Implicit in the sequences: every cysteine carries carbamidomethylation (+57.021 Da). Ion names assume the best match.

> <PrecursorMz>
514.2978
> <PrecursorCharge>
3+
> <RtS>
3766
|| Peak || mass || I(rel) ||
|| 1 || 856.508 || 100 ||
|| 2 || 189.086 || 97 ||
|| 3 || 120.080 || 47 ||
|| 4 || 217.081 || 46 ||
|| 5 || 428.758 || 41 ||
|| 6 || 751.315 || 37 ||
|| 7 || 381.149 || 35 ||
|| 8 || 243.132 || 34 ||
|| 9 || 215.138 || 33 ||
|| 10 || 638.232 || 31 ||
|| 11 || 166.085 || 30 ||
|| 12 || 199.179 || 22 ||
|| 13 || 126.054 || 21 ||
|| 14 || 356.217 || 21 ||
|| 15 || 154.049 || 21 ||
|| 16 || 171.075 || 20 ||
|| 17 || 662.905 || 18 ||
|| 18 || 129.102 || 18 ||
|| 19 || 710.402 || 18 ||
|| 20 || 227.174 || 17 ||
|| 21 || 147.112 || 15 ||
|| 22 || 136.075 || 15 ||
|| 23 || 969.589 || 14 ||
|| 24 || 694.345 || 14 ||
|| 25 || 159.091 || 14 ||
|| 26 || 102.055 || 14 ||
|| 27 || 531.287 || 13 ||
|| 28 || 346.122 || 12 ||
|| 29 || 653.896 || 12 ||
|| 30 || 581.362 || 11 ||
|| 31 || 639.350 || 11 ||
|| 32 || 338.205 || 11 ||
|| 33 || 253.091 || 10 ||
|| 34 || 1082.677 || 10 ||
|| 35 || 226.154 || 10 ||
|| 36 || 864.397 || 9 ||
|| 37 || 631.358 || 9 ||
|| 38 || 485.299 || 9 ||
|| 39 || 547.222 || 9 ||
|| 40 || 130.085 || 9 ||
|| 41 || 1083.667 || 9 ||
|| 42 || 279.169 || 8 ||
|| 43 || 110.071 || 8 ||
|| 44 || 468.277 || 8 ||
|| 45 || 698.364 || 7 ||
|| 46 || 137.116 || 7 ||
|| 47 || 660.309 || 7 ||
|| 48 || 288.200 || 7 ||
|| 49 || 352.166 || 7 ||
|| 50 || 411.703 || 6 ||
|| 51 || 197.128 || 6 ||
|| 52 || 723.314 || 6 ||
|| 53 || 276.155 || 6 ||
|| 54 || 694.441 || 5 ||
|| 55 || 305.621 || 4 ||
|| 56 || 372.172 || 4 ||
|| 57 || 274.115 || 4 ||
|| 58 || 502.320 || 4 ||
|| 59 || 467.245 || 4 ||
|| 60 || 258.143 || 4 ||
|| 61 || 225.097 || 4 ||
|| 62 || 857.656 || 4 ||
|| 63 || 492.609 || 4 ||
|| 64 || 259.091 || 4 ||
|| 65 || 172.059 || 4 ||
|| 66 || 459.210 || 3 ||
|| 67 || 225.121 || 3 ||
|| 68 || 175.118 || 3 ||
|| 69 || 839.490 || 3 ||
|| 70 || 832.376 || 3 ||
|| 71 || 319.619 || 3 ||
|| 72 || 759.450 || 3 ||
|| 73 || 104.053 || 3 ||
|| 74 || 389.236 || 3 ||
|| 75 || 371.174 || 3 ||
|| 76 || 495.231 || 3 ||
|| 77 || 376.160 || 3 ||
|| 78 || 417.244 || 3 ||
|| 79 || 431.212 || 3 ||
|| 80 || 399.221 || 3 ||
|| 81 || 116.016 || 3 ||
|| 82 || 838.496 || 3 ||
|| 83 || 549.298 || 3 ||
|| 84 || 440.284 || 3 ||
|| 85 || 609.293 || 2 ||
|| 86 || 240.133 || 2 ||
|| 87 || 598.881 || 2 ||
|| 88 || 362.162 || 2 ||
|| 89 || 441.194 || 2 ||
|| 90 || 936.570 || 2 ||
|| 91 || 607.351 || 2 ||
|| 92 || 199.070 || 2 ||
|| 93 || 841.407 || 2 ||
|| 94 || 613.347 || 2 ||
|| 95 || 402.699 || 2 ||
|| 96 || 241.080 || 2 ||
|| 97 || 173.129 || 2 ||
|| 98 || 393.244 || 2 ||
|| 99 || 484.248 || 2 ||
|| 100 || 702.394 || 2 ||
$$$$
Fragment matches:
ion	m/z
y1+ +K	147.112
y2+ +E	276.155
y3+ +I	389.236
y4+ +I	502.320
y5+ +E	631.358
y6+ +K	759.450
y7+ +P	856.508
y7++	428.758
y8+ +I	969.589
y8++	485.299
y9+ +L	1082.677
y11++ +EI	662.905
b2+ +SE	217.081
b3+ +E	346.122
b4+ +I	459.210
y1-H2O+	129.102
y1-NH3+	130.085
y2-H2O+	258.143
y5-H2O+	613.347
y7-H2O+	838.496
y7-NH3+	839.490
y11-H2O++	653.896
b2-H2O+	199.070
b4-H2O+	441.194
a2+	189.086
a4+	431.212
internal-EIL-H2O	338.205
internal-EIL	356.217
internal-EEI	372.172
internal-IPKE	468.277
internal-PKEII	581.362
internal-PKEIIE	710.402
imm E	102.055
Best match: SEEILIPKEIIEK - very high, 99%
PTMs: none
Elemental formula: C70H121N15O23
Precursor mass error: -2.9 ppm
Matched intensity: 46%
Bond coverage: 11 of 12
From protein: Zinc finger CCCH domain-containing protein 7A (ZC3H7A, Q8IWR0)
Position in protein: 78-90
Species: Homo sapiens
Order not shown by the fragments: S1-E2

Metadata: The sample analysed here came from Homo sapiens. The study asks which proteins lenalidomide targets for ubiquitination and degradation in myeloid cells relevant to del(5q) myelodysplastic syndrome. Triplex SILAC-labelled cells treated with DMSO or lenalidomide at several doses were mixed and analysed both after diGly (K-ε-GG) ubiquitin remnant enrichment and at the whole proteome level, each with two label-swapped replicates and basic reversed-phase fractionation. The sample: extract: whole proteome; method: triplex SILAC (light/medium/heavy), basic reversed-phase fractionation, Q Exactive; silac mix: light lenalidomide 1 uM, medium lenalidomide 10 uM, heavy DMSO; fraction: 22. Proteins were cut into peptides with trypsin. The fragments were produced by HCD.